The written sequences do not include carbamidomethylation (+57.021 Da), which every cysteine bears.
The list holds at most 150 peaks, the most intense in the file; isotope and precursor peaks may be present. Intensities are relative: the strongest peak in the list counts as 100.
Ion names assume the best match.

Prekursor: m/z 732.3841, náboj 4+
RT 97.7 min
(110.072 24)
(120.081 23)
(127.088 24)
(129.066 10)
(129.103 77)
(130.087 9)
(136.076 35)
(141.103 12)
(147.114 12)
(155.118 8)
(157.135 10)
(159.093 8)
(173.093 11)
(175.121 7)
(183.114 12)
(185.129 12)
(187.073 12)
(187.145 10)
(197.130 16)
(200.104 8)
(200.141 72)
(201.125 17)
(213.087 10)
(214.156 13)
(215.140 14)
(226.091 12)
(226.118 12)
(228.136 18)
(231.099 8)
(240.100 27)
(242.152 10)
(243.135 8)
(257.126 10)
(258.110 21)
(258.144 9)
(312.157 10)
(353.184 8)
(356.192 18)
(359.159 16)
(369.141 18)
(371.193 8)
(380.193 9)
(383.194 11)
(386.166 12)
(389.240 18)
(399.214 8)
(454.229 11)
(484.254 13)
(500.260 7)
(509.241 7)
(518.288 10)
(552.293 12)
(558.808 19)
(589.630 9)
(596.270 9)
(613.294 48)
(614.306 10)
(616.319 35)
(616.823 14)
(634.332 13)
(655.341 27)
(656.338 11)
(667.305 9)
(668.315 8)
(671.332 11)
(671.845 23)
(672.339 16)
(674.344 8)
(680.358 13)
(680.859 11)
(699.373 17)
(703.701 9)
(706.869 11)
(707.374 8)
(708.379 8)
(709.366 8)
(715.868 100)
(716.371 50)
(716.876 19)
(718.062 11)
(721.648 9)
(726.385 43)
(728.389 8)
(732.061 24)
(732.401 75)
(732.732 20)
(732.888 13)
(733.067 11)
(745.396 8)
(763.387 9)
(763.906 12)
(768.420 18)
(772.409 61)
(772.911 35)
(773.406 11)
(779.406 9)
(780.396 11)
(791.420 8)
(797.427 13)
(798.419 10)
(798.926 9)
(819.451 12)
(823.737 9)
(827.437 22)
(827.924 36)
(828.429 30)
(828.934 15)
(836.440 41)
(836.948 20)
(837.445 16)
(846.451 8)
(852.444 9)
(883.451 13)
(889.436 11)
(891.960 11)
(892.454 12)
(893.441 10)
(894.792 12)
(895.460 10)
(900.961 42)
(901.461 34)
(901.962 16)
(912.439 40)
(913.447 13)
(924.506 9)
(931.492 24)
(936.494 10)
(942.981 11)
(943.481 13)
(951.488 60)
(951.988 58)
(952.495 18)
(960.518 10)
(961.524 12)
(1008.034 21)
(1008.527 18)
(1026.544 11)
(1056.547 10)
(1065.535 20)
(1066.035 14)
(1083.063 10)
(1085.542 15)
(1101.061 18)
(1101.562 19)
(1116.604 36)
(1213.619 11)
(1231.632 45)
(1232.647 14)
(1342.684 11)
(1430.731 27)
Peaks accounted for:
110.072,immonium H
129.103,y1-H2O
130.087,y1-NH3
136.076,immonium Y
147.114,y1
157.135,IA-CO internal
185.129,IA internal
187.073,AD internal
187.145,LT-CO internal
197.130,LT-H2O internal
200.104,AQ internal
200.141,a2
213.087,TE-H2O internal
214.156,LQ-CO internal
215.140,LT internal
228.136,b2
231.099,TE internal
240.100,QE-H2O internal
242.152,LQ internal
243.135,EI internal
257.126,QQ internal
258.110,QE internal
258.144,y2-H2O
353.184,QEI-H2O internal
356.192,b3
359.159,TEQ internal
371.193,QEI internal
380.193,IHE internal
386.166,QQE internal
389.240,y3
484.254,b4
518.288,y4
558.808,y9++
596.270,b5-NH3
613.294,b5
616.319,y10++
616.823,y10++ iso1
655.341,y5
656.338,y5 iso1
671.845,y11-NH3++
680.358,y11++
680.859,y11++ iso1
706.869,y12-H2O++
707.374,y12-H2O++ iso1
709.366,b6-NH3
715.868,y12++
716.371,y12++ iso1
716.876,y12++ iso2
726.385,b6
763.906,y13-NH3++
768.420,y6
772.409,y13++
772.911,y13++ iso1
773.406,y13++ iso2
779.406,b7-H2O
780.396,b7-NH3
797.427,b7
827.437,y14-H2O++
827.924,y14-NH3++
828.429,y14-NH3++ iso1
828.934,y14-NH3++ iso2
836.440,y14++
836.948,y14++ iso1
837.445,y14++ iso2
891.960,y15-H2O++
892.454,y15-H2O++ iso1
900.961,y15++
901.461,y15++ iso1
901.962,y15++ iso2
912.439,b8
913.447,b8 iso1
931.492,y7
942.981,y16-NH3++
943.481,y16-NH3++ iso1
951.488,y16++
951.988,y16++ iso1
952.495,y16++ iso2
1008.034,y17++
1056.547,y18-H2O++
1065.535,y18++
1066.035,y18++ iso1
1101.061,y19++
1101.562,y19++ iso1
1116.604,y9
1213.619,y10-H2O
1231.632,y10
1342.684,y11-NH3
1430.731,y12
ID: NLQQEIADLTEQIAQN(deam)GKYIHELEK, 0.90
Chemical formula: C127H204N34O45
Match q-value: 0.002
Stretches of unproven order: N1-L2, G17-K18, L23-E24

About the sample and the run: Organisms in this study: Anolis carolinensis and Pogona vitticeps. Proteins were subjected to digestion with trypsin. The peptide ions were fragmented by HCD; the mass spectrometer was Orbitrap Exploris 480.